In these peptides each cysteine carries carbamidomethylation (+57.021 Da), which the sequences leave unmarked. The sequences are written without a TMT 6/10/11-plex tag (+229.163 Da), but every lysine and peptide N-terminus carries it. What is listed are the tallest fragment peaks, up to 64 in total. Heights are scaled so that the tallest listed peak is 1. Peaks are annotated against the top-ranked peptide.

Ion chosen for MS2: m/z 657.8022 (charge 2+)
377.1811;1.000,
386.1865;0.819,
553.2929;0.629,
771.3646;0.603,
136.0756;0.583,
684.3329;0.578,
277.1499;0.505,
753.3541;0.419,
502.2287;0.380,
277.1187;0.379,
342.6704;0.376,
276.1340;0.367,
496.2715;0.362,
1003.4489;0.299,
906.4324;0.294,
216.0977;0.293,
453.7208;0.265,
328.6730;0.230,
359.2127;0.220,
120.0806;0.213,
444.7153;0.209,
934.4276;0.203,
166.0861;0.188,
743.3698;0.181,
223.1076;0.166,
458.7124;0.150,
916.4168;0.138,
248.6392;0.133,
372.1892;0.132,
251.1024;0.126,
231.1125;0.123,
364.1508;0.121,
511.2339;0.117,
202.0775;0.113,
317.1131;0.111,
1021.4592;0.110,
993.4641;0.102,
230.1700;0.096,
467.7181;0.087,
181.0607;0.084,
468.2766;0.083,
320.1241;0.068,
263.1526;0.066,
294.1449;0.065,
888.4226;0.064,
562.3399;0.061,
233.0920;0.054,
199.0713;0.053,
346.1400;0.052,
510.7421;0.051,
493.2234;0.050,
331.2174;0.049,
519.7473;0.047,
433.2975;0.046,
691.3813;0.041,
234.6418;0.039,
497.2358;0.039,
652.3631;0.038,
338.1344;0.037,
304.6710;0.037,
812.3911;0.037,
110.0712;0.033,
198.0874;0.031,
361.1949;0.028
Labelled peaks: {"y1 +F": 166.0861, "y2 +Q": 294.1449, "b1 +E": 359.2127, "b2 +H": 496.2715, "b3 +G": 553.2929, "b4 +M": 684.3329, "b4 2+": 342.6704, "b5 +S": 771.3646, "b5 2+": 386.1865, "b6 +Y": 934.4276, "b6 2+": 467.7181, "b7 +S": 1021.4592, "b7 2+": 511.2339, "y2-H2O": 276.1340, "y2-NH3": 277.1187, "y3-NH3": 364.1508, "b5-H2O": 753.3541, "b5-H2O 2+": 377.1811, "b6-H2O": 916.4168, "b6-H2O 2+": 458.7124, "b7-H2O": 1003.4489, "b7-H2O 2+": 502.2287, "a1": 331.2174, "a2": 468.2766, "a5": 743.3698, "a6": 906.4324, "a7": 993.4641, "int. SQ-H2O": 198.0874, "int. SQ": 216.0977, "int. SY-CO": 223.1076, "int. SY-H2O": 233.0920, "int. SY": 251.1024, "int. SYS-H2O": 320.1241, "int. SYS": 338.1344, "Imm-H": 110.0712, "Imm-F": 120.0806, "Imm-Y": 136.0756, "cleaved tag": 230.1700}
Proposed sequence: EHGMSYSQF
Certainty: very strong, 99%
Monoisotopic mass: 1313.5913 Da; Error: -1.1 ppm; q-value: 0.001; Observed mass: 1313.590 Da; Cleavage: one end was not made by the enzyme

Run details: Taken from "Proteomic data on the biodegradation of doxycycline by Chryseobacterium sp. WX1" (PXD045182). This sample is of Chryseobacterium sp. P567 origin. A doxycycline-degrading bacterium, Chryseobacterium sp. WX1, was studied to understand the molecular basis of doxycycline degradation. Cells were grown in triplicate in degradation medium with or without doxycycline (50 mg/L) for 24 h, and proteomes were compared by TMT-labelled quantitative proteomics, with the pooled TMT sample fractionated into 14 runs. Experimental condition: strain: WX1; material: cells; time: 24 h; medium: doxycycline degradation medium. Proteins were digested with trypsin. Fragmentation: HCD; instrument: Orbitrap Exploris 480.